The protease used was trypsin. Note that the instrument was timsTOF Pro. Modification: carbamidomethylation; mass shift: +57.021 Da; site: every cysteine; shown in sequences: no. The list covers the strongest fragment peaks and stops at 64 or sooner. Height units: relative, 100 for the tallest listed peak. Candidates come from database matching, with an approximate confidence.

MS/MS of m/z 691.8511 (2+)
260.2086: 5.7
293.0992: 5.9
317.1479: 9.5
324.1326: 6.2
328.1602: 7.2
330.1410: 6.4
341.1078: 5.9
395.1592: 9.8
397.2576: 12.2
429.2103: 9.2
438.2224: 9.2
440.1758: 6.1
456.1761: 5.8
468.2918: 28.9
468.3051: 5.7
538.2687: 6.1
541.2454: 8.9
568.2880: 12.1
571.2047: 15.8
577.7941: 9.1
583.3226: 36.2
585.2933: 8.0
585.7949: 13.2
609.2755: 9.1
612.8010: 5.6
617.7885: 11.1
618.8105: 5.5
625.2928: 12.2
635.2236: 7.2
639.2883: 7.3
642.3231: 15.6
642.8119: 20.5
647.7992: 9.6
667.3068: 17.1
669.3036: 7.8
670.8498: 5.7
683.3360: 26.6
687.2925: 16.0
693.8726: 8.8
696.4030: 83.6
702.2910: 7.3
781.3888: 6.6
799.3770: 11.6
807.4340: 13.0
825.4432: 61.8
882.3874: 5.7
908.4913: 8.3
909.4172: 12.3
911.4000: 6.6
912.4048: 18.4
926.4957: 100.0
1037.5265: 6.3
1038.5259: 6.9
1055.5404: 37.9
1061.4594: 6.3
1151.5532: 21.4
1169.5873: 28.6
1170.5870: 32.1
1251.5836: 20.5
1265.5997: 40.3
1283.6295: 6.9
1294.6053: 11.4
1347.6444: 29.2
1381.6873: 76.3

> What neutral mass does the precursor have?
The value is 1381.688 Da, the product of (m/z − 1.00728) and 2.

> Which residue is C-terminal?
Lysine, symbol K.

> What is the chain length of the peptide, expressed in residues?
12 amino acid residues.

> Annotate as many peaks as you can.
y3	397.2576
y4	468.2918
y5	583.3226
y6	696.4030
y7	825.4432
y8	926.4957
y9	1055.5404
y10	1169.5873
y10++	585.2933
y11	1283.6295
y11++	642.3231
b3	328.1602
b6	687.2925
y7-H2O	807.4340
y8-H2O	908.4913
y9-H2O	1037.5265
y9-NH3	1038.5259
y10-H2O	1151.5532
y11-H2O	1265.5997
b4-NH3	440.1758
p-NH3++	683.3360
DAH internal	324.1326
y10 isotope	1170.5870

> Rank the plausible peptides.
VNNETELDAHLK
Chance of being right: 99%

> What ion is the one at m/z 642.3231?
m/z 642.3231: y11++, the last 11 residues (NNETELDAHLK), charge 2+.